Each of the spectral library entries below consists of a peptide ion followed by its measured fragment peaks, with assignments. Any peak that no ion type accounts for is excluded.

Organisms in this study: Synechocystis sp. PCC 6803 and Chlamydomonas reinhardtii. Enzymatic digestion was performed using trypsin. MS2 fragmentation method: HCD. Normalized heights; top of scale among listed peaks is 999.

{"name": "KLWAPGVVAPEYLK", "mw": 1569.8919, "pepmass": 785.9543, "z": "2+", "mzs": [1329.707,1148.638,1143.635,1072.599,923.550,922.549,819.460,720.390,649.353,536.806,499.303,471.307,428.265,424.256,423.258,390.165,371.205,258.124,254.149,242.186,230.129,227.102,147.113,136.076,129.102], "intensities": [138,190,206,999,102,97,180,289,589,273,471,97,125,159,130,94,112,116,75,126,99,99,205,217,606], "ann": ["y12","b11","y11","y10","b9 M+1","b9","y7","y6","y5","y10++","b4","a4","b3","int(PGVVA)","y3","int(PEY)","int(LWA)","int(WA)","int(PGV)","b2","int(WA-CO)","int(PE)","y1","imm Y","y1-H2O"]}
Conf.: 99%

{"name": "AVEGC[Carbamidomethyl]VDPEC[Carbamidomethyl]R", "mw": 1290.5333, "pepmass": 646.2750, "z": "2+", "mzs": [1121.435,992.387,775.334,676.270,561.243,300.155,171.113,143.118], "intensities": [213,239,189,205,999,142,317,474], "ann": ["y9","y8","y6","y5","y4","b3","b2","a2"]}
Conf.: 99%

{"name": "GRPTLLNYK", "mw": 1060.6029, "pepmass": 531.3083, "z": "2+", "mzs": [915.508,887.510,848.488,752.439,724.444,638.397,610.401,525.312,522.795,425.276,424.749,424.216,319.702,310.176,214.130,197.103,147.113,136.075,130.086,129.102], "intensities": [122,428,208,999,140,338,144,240,111,86,92,85,126,359,90,250,380,716,261,328], "ann": ["b8","a8","y7","b7","a7","b6","a6","b5","parent-NH3++","int(PTLL)","y7++","y3","b6++","y2","b2","b2-NH3","y1","imm Y","y1-NH3","y1-H2O"]}
Conf.: 99%

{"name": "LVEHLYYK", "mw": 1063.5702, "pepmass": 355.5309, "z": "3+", "mzs": [852.422,834.413,723.377,586.323,543.255,479.260,476.249,473.239,417.710,414.212,380.192,366.176,362.196,310.176,267.108,251.150,249.098,229.118,213.159,201.123,185.164,147.113,136.076,130.086,129.102], "intensities": [318,220,575,459,213,340,301,609,456,265,304,513,976,812,438,216,489,133,146,676,402,784,659,402,999], "ann": ["y6","y6-H2O","y5","y4","int(EHLY)","b4","y7++","y3","y6-H2O++","int(HLY)","int(EHL)","int(VEH)","y5++","y2","int(EH)","int(HL)","int(EH-H2O)","int(VE)","b2","int(VE-CO)","a2","y1","imm Y","y1-NH3","y1-H2O"]}
Conf.: 99%

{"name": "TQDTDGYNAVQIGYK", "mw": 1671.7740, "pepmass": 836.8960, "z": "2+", "mzs": [1443.670,1426.658,1425.658,1328.644,1227.594,1112.571,892.486,778.444,707.406,608.338,600.227,591.314,480.280,428.178,367.196,345.140,328.114,310.174,244.093,230.113,217.082,212.103,202.118,147.112,136.076], "intensities": [620,156,146,381,403,648,705,376,290,458,104,348,390,124,633,394,181,156,100,999,159,135,125,143,117], "ann": ["y13","y13-H2O M+1","y13-H2O","y12","y11","y10","y8","y7","y6","y5","b6-H2O","y5-NH3","y4","b4-H2O","y3","b3","b3-NH3","y2","int(QD)","b2","int(DT)","b2-H2O","a2","y1","imm Y"]}
Conf.: 99%

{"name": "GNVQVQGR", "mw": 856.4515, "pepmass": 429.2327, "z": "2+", "mzs": [686.391,587.325,570.301,459.266,360.198,343.169,271.140,254.112,232.139,175.118,172.072], "intensities": [281,999,315,770,434,115,244,144,251,145,771], "ann": ["y6","y5","y5-NH3","y4","y3","y3-NH3","b3","b3-NH3","y2","y1","b2"]}
Conf.: 99%